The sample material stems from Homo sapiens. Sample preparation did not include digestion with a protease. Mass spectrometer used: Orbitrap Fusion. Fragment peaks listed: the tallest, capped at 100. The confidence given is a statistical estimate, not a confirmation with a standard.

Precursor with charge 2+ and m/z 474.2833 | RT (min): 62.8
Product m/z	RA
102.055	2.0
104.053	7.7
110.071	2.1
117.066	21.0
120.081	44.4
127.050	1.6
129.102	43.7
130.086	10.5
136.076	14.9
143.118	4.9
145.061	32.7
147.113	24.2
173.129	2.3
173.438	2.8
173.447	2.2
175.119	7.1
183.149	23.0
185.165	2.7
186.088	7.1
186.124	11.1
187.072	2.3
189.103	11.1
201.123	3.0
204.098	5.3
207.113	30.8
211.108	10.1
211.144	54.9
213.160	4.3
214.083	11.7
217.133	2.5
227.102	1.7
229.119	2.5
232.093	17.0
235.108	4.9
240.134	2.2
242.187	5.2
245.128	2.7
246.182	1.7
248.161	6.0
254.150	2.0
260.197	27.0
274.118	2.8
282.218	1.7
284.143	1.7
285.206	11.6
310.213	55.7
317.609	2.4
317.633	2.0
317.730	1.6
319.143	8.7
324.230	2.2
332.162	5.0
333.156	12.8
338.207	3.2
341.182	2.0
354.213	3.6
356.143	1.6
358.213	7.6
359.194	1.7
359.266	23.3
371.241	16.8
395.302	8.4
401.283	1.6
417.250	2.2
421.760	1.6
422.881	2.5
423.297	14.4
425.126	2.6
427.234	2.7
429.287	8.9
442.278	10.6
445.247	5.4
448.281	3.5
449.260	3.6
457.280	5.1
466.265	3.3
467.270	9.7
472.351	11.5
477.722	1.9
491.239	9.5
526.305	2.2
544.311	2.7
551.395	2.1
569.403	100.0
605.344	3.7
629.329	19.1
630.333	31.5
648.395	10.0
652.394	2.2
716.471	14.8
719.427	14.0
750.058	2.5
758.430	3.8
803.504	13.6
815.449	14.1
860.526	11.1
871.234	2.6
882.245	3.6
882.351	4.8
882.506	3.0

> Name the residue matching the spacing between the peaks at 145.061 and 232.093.
The two peaks differ by 87.032; this matches serine (S), residue mass 87.032.

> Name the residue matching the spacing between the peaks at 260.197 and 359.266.
The gap is 99.069, which matches valine (V), residue mass 99.068.

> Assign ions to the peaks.
a2 (117.066), imm F (120.081), b2-H2O (127.050), y1-H2O (129.102), y1-NH3 (130.086), b2 (145.061), y1 (147.113), a3 (204.098), b3-H2O (214.083), b3 (232.093), y2-H2O (242.187), y2 (260.197), y5 2+ (285.206), internal PLV (310.213), internal SFP (332.162), internal FPL (358.213), y3 (359.266), y8-H2O 2+ (421.760), internal PLVL (423.297), internal SFPL (445.247), internal FPLV (457.280), y4 (472.351), y5 (569.403), y6 (716.471), y7 (803.504), y8 (860.526)

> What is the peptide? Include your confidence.
SGSFPLVLK (99%)

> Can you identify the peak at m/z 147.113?
The m/z 147.113 peak is y1, meaning the last residue (K), charge 1+.

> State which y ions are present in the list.
y1, y2, y3, y4, y5, y6, y7 and y8.

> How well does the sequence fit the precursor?
That is an error of +3.5 ppm, since the calculated m/z is 474.2817.

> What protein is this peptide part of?
Thyrotroph embryonic factor (TEF, Q10587), residues 32 to 40.